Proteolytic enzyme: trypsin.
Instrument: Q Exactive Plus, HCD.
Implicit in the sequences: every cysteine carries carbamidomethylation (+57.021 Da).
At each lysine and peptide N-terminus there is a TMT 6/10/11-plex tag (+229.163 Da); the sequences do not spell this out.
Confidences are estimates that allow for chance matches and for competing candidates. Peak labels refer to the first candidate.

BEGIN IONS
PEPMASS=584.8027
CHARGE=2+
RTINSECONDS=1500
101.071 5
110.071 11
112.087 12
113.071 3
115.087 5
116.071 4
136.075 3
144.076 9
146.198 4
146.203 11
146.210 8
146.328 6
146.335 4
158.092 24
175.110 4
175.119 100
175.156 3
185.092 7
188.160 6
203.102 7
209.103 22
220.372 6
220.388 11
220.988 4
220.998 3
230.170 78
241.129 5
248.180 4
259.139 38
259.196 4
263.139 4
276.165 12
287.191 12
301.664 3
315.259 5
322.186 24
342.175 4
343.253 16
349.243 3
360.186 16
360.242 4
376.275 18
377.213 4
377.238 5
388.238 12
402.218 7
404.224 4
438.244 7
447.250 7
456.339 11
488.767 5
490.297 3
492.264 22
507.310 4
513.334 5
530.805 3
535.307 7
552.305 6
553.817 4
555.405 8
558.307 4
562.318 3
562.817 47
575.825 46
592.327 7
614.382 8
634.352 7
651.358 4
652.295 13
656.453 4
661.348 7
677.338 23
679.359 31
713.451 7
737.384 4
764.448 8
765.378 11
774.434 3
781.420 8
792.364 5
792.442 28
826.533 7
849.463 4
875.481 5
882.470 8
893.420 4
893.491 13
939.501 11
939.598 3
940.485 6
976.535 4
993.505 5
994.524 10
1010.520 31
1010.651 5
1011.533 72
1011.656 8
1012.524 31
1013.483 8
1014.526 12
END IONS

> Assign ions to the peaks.
175.119 y1 | 230.170 tag ion | 259.139 y2-NH3 | 158.092 y1-NH3 | 677.338 y5 | 492.264 b2 | 652.295 b3 | 112.087 R-NH3 immonium | 276.165 y2 | 765.378 b4 | 377.238 b1 | 101.071 Q immonium | 792.364 y6 | 737.384 a4 | 404.224 y3 | 349.243 a1

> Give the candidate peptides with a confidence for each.
FDCLQTR (confidence 99%)
Probable second peptide in the scan: GTFGSLTTR (2+), giving 377.213 y3 | 388.238 b2 | 490.297 y4 | 535.307 b3 | 592.327 b4 | 634.352 y6 | 679.359 b5 | 781.420 y7 | 792.442 b6 | 882.470 y8 | 893.491 b7